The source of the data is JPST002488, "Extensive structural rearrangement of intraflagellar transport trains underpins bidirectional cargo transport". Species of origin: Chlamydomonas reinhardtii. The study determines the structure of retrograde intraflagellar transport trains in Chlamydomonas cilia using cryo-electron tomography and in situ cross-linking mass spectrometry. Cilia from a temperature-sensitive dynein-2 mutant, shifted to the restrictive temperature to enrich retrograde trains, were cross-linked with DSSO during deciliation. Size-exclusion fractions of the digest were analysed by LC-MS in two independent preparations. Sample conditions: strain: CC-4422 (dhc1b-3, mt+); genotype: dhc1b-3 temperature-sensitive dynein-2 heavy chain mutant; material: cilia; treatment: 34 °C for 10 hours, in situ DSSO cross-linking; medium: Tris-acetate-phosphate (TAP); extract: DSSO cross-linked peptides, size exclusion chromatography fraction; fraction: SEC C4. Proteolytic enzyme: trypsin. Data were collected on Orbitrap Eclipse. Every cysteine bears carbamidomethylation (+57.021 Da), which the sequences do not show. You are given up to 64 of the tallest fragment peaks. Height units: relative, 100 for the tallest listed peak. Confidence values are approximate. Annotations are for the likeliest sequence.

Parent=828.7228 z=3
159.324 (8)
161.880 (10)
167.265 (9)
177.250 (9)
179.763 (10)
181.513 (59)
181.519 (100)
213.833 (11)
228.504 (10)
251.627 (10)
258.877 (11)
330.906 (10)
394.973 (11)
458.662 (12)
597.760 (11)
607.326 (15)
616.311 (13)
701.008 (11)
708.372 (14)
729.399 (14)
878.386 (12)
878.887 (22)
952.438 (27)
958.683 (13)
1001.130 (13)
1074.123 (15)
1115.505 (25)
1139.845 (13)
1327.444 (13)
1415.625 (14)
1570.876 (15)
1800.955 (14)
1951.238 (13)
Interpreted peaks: 607.326 y5 | 708.372 y6 | 952.438 y8 | 1115.505 y9 | 1415.625 y11 | 878.386 y15++ | 616.311 b6 | 729.399 b7 | 878.887 y15++ isotope
Sequence: TVMVANIGPADWNYDETMSTLR
Probability: 90%
Elemental formula: C107H166N28O36S2 | Calculated mass: 2483.1461 Da | Error: +0.2 ppm | Backbone bonds with an ion: 7 of 21 | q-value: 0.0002 | From protein: Kinesin-like protein FLA10 (FLA10, P46869) | Protein positions: 324-345 | Species: Chlamydomonas reinhardtii | Order not shown by the fragments: T1-N6, G8-D11, W12-N13, D15-E16, M18-R22